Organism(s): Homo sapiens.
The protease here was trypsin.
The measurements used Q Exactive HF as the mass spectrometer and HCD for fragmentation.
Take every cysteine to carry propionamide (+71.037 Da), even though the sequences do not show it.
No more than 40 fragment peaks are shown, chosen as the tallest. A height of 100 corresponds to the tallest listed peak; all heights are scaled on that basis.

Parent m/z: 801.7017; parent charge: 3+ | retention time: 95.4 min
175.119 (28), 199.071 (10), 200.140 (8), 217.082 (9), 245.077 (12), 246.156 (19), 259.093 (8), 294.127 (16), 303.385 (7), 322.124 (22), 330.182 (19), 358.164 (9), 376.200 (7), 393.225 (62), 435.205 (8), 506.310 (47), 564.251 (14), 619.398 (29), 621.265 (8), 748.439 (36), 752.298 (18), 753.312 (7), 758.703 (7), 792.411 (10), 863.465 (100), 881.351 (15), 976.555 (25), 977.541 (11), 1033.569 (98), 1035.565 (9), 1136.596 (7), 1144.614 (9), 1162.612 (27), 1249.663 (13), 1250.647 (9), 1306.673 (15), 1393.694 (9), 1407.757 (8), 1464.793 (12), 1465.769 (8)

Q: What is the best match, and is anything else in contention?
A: FCLEGMEESGSEGLDELIFAR - 99%

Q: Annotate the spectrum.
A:
ion	m/z
y1	175.119
y2	246.156
y3	393.225
y4	506.310
y5	619.398
y6	748.439
y7	863.465
y8	976.555
y9	1033.569
y10	1162.612
y11	1249.663
y12	1306.673
y13	1393.694
b2	322.124
b3	435.205
b4	564.251
b5	621.265
b6	752.298
b7	881.351
y3-NH3	376.200
y10-H2O	1144.614
a2	294.127
int. ES-H2O	199.071
int. ES	217.082
int. DE	245.077
int. EE	259.093
int. LDE	358.164

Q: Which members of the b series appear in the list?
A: b2, b3, b4, b5, b6 and b7.

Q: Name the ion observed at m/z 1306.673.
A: For m/z 1306.673, the assignment is y12: the last 12 residues (GSEGLDELIFAR), charge 1+.

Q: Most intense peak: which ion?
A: Ion y7 is the peak at m/z 863.465: the last 7 residues (DELIFAR), charge 1+.

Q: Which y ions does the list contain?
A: y1, y2, y3, y4, y5, y6, y7, y8, y9, y10, y11, y12 and y13.